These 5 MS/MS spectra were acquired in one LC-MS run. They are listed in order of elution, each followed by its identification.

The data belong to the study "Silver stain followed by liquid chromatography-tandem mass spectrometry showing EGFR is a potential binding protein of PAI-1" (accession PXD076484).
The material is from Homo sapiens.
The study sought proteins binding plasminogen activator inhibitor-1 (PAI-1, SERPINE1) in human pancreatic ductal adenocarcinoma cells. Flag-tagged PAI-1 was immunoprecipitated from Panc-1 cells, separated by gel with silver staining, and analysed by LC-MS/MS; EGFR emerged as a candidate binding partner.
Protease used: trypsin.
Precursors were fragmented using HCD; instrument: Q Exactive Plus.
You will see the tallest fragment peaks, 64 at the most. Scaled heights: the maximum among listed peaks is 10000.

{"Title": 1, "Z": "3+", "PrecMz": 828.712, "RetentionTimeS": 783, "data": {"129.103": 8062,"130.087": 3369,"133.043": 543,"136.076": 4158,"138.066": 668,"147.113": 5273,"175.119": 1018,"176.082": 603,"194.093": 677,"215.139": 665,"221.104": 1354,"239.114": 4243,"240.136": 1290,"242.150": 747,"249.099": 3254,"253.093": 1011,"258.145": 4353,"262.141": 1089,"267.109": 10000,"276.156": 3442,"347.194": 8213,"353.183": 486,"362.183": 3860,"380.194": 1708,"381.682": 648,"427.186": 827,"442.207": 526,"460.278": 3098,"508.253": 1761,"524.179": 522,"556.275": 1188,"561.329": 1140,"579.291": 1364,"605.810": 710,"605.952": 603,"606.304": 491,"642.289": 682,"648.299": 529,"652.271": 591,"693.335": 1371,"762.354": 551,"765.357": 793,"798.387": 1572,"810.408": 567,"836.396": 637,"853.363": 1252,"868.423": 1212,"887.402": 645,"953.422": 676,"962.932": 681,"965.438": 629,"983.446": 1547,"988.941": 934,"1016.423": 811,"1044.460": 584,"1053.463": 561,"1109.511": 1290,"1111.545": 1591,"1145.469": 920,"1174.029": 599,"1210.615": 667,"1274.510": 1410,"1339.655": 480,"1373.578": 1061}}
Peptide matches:
#1 HELQANC(+57.02)YEEVKDRC(+47.98)TLAEK (prob. 85%)
Matched intensity: 84%
Bond coverage: 18 of 19
Fragment assignments:
ion	m/z
b(2)	267.109
y(3)	347.194
y(1)-18	129.103
y(1)	147.113
y(2)-18	258.145
a(2)	239.114
Y immonium	136.076
b(3)-18	362.183
y(2)	276.156
y(1)-17	130.087
b(2)-18	249.099
y(4)	460.278
b(4)	508.253
b(3)	380.194
y(9)	1111.545
y(8)	983.446
b(10)	1274.510
b(6)	693.335
b(5)	579.291
y(18)(2+)	1109.511
b(7)	853.363
y(7)	868.423
y(9)(2+)	556.275
y(5)	561.329
b(11)	1373.578
y(16)(2+)	988.941
b(9)	1145.469
b(7)(2+)	427.186
b(8)	1016.423
internal LQ	242.150
y(10)(2+)	605.810
y(15)(2+)	953.422
y(10)	1210.615
internal TL	215.139
y(14)-18(2+)	887.402
y(8)-18	965.438
y(19)(2+)	1174.029
y(17)-17(2+)	1044.460
C(cam) immonium	133.043
internal DRC(+47.98)T	524.179
y(11)	1339.655

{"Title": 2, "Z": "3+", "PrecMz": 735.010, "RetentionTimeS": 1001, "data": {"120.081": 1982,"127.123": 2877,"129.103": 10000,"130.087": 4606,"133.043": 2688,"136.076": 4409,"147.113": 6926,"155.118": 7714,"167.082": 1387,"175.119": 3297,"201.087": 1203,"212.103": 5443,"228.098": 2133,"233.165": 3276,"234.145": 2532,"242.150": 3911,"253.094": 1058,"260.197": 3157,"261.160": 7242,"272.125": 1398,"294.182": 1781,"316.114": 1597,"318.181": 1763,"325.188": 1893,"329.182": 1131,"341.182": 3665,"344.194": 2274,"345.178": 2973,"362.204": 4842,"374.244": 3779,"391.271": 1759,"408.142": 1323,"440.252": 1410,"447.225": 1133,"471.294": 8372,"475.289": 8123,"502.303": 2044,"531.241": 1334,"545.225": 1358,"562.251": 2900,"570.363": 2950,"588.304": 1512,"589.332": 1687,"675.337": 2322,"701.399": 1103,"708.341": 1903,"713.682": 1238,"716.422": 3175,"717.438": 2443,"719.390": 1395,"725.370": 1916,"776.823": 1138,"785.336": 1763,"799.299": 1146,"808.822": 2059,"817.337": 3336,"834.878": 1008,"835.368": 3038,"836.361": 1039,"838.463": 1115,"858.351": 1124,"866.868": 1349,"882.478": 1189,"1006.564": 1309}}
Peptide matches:
#1 (+26.02)-KYEDIC(+57.02)PSTHNM(+15.99)DVPNIK (prob. 90%)
Matched intensity: 47%
Bond coverage: 11 of 17
Fragment assignments:
ion	m/z
y(1)-18	129.103
y(4)	471.294
b(1)	155.118
y(1)	147.113
y(1)-17	130.087
Y immonium	136.076
y(3)	374.244
b(13)(2+)	817.337
y(2)	260.197
b(6)	835.368
y(5)	570.363
b(4)	562.251
a(1)	127.123
C(cam) immonium	133.043
b(5)	675.337
b(13)-17(2+)	808.822
internal PNI	325.188
b(2)	318.181
b(4)-17	545.225
b(14)(2+)	866.868
internal YED	408.142
precursor-64(3+)	713.682
b(3)	447.225
b(14)-17(2+)	858.351

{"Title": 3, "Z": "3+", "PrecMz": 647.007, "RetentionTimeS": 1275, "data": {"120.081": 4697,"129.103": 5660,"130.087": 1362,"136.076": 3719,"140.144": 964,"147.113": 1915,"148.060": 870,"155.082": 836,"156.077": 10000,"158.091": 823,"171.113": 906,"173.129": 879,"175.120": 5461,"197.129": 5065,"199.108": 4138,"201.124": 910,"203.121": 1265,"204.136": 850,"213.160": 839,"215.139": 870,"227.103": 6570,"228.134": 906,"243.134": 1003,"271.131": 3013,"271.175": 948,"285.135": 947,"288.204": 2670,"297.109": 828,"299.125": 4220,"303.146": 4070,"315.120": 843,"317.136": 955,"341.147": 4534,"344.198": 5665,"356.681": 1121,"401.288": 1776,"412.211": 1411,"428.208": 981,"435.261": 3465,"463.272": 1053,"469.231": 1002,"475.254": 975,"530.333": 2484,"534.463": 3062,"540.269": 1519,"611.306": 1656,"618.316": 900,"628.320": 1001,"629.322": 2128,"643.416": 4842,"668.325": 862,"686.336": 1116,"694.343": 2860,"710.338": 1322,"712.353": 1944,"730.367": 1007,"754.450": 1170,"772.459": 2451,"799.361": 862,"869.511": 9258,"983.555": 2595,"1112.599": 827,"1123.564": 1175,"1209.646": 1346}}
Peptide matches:
#1 (+42.01)-HHLGAATPENPEIELLR (prob. 85%)
Matched intensity: 42%
Bond coverage: 12 of 16
Fragment assignments:
ion	m/z
y(7)	869.511
y(1)	175.120
y(5)	643.416
internal PEN	341.147
b(2)-18	299.125
y(7)(2+)	435.261
y(2)	288.204
y(8)	983.555
y(4)	530.333
y(6)	772.459
b(6)	629.322
b(7)-18	712.353
y(3)	401.288
b(6)-18	611.306
b(5)-18	540.269
b(3)-18	412.211
y(10)	1209.646
y(6)-18	754.450
b(7)-18(2+)	356.681
b(7)	730.367
b(4)-18	469.231
b(2)	317.136
y(2)-17	271.175
y(9)	1112.599
y(1)-17	158.091

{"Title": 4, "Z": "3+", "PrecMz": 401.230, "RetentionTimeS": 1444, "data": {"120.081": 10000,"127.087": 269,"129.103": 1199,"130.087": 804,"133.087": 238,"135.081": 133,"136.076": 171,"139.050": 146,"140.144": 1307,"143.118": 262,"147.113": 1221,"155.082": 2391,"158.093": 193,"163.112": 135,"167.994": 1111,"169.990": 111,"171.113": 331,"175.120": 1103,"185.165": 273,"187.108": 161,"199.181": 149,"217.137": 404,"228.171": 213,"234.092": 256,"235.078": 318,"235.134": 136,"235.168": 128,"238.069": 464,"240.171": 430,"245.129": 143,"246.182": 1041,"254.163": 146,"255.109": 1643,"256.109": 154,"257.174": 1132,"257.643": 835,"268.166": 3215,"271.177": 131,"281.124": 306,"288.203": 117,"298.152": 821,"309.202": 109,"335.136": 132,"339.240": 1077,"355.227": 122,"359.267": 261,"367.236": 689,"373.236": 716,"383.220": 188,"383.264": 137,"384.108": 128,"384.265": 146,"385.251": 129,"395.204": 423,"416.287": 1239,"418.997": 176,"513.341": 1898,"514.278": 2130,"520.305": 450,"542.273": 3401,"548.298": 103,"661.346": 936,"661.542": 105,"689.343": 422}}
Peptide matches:
#1 (+26.02)-DRPFFPGLVK (prob. 85%)
Matched intensity: 72%
Bond coverage: 8 of 9
Fragment assignments:
ion	m/z
F immonium	120.081
b(4)	542.273
internal PGL	268.166
internal PG	155.082
a(4)	514.278
y(5)	513.341
y(4)	416.287
y(1)	147.113
y(1)-18	129.103
y(5)(2+)	257.174
y(2)	246.182
a(5)	661.346
b(2)	298.152
y(1)-17	130.087
internal PGLV	367.236
b(3)	395.204
b(5)	689.343
internal GL	171.113
b(2)-17	281.124
internal PG-28	127.087
internal GL-28	143.118
y(3)	359.267
y(2)-18	228.171
internal RP	254.163
internal PF	245.129
internal RPFF	548.298

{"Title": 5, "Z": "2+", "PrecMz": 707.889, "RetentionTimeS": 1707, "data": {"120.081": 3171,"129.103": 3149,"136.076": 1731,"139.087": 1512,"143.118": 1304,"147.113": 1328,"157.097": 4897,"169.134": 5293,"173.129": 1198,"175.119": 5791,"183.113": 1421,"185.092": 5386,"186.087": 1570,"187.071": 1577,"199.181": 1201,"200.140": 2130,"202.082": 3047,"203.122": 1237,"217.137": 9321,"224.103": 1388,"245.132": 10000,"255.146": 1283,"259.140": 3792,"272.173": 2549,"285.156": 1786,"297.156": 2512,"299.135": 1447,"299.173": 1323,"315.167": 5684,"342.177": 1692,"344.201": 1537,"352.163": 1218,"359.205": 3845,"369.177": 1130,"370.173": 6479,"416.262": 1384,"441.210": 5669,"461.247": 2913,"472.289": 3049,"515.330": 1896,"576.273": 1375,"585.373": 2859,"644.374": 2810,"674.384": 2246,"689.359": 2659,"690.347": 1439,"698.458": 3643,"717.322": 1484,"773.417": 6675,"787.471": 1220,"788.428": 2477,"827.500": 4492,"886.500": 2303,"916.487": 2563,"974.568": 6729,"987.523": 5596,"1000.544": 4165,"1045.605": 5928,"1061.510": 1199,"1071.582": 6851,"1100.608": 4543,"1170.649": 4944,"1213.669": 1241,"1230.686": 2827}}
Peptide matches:
#1 (+26.02)-ASGQAFELILSPR (prob. 85%)
Matched intensity: 38%
Bond coverage: 10 of 12
Fragment assignments:
ion	m/z
y(8)	974.568
b(4)	370.173
y(9)	1045.605
y(1)	175.119
b(5)	441.210
b(2)	185.092
a(2)	157.097
y(7)	827.500
y(3)	359.205
y(6)	698.458
F immonium	120.081
y(4)	472.289
y(5)	585.373
y(11)	1230.686
y(2)	272.173
y(3)-17	342.177
b(7)	717.322
b(3)-18	224.103
y(2)-17	255.146
y(11)-17	1213.669
b(4)-18	352.163